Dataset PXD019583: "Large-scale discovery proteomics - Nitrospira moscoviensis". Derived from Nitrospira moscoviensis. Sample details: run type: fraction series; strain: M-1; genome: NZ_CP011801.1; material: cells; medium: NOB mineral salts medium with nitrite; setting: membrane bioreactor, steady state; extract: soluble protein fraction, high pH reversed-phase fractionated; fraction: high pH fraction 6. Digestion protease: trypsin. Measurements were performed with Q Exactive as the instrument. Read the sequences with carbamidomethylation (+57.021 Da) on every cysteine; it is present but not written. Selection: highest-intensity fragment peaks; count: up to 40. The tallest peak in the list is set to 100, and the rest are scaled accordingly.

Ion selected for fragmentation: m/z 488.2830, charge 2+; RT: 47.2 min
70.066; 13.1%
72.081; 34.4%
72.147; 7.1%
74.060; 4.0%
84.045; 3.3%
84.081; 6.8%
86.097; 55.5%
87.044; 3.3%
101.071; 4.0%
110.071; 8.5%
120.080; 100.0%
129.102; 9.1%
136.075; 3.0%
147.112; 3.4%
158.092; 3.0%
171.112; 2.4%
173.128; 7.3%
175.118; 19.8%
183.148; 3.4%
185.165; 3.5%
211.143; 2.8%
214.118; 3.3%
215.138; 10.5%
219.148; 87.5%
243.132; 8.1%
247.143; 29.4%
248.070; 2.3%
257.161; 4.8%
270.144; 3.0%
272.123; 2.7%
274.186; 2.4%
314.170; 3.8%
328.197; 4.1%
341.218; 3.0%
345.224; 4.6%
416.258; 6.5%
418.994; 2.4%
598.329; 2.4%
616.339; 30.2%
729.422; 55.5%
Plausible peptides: {"FVLEAAAVR": "very strong, 99%"}
Mods: none; Monoisotopic mass: 974.5549 Da; Precursor error: -3.6 ppm; Matched intensity: 84%; Protein: DNA polymerase III subunit gamma/tau (dnaX, A0A0K2G706); Protein's organism: Nitrospira moscoviensis; Neutral mass: 974.551 Da; Residues whose order the peaks leave open: F1-V2, E4-A5
Fragment ions: 175.118 is y1, 274.186 is y2, 345.224 is y3, 416.258 is y4, 616.339 is y6, 729.422 is y7, 247.143 is b2, 158.092 is y1-NH3, 257.161 is y2-NH3, 328.197 is y3-NH3, 598.329 is y6-H2O, 219.148 is a2, 171.112 is int AV, 214.118 is int AAA, 215.138 is int LE-CO, 243.132 is int LE, 272.123 is int EAA, 314.170 is int LEA, 72.081 is imm. V, 84.045 is imm. E-H2O, 86.097 is imm. L/I, 120.080 is imm. F